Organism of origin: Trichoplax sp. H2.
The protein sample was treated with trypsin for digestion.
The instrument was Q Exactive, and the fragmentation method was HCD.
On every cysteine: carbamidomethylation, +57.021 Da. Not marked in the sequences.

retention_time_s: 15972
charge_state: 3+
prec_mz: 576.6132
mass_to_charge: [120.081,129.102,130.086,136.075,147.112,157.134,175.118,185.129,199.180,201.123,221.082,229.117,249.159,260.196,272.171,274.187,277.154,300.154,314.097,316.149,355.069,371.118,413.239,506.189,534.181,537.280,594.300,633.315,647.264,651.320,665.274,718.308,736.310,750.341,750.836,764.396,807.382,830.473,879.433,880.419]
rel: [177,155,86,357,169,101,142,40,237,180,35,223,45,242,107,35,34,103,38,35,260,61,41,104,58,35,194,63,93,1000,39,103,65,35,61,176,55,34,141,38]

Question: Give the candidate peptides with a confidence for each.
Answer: ESGDYLALDIGGTNFR
Conf.: firm, 99%
Other contenders: -

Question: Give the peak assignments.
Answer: y1 at 175.118, y4 at 537.280, y5 at 594.300, y6 at 651.320, y7 at 764.396, y8 at 879.433, b6 at 665.274, b7 at 736.310, y6-H2O at 633.315, b4-H2O at 371.118, b5-H2O at 534.181, b6-H2O at 647.264, b7-H2O at 718.308, int(LA-CO) at 157.134, int(LA) at 185.129, int(LD-CO) at 201.123, int(LD) at 229.117, int(YL-CO) at 249.159, int(YL) at 277.154, int(ALD) at 300.154, int(LALD) at 413.239, imm. F at 120.081, imm. Y at 136.075

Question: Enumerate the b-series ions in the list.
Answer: b6 and b7.

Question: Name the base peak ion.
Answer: The ion y6 accounts for m/z 651.320: the last 6 residues (GGTNFR), charge 1+.

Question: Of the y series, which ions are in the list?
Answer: y1, y4, y5, y6, y7 and y8.